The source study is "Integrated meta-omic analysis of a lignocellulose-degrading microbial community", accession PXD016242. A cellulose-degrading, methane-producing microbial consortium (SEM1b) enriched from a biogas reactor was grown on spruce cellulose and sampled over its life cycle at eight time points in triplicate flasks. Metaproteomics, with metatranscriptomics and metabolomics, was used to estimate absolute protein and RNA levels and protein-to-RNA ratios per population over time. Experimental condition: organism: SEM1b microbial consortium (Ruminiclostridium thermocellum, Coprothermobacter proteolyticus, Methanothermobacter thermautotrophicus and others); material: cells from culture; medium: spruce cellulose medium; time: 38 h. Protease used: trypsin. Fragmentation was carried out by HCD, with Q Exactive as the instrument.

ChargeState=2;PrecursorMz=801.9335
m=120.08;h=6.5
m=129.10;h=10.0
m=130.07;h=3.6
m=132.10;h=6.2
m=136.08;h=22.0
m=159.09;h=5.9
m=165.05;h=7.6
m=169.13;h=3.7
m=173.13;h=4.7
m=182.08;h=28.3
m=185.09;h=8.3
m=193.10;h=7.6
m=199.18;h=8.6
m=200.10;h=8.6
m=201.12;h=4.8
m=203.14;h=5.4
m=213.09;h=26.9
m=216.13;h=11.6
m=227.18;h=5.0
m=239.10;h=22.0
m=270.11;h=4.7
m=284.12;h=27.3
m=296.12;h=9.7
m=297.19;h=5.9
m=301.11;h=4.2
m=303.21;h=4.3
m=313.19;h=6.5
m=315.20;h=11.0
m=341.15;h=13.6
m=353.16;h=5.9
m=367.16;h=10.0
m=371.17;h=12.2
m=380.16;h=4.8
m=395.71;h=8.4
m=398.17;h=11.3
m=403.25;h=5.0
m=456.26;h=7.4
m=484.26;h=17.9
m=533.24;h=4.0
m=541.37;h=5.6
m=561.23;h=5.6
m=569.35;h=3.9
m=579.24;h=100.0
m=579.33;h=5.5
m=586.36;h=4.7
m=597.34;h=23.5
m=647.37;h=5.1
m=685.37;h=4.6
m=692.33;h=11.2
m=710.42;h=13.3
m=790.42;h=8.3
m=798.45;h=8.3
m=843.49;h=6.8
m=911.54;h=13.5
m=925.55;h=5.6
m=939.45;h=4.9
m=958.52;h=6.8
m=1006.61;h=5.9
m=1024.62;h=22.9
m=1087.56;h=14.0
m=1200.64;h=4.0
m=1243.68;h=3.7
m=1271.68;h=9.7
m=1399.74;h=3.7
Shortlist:
#1 SKVPSWILIPDAGGY (prob. 99%)
Modified residues: none | Elemental formula: C76H115N17O21 | Mass error: +4.4 ppm | Intensity explained: 70% | Cleavages seen: 10 of 14 | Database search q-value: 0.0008 | Source protein: Corrinoid/iron-sulfur protein large subunit (acsC, F4LVQ0) | Residues: 360-374 | Species: Tepidanaerobacter acetatoxydans | Neutral mass: 1601.852 Da | Specificity: one end was not made by the enzyme | Residues whose order the peaks leave open: S1-K2, P4-W6, P10-D11
Peak identities: 136.08 Imm-Y | 159.09 Imm-W | 182.08 y1 | 185.09 PS internal | 199.18 IL-CO internal | 213.09 PD internal | 216.13 b2 | 227.18 IL internal | 239.10 y2 | 284.12 PDA internal | 296.12 y3 | 297.19 b3-H2O | 301.11 DAGG internal | 315.20 b3 | 341.15 PDAG internal | 353.16 PSW-H2O internal | 367.16 y4 | 371.17 PSW internal | 398.17 PDAGG internal | 484.26 PSWI internal | 561.23 y6-H2O | 579.24 y6 | 597.34 PSWIL internal | 685.37 b6 | 692.33 y7 | 710.42 PSWILI internal | 798.45 b7 | 911.54 b8 | 1006.61 b9-H2O | 1024.62 b9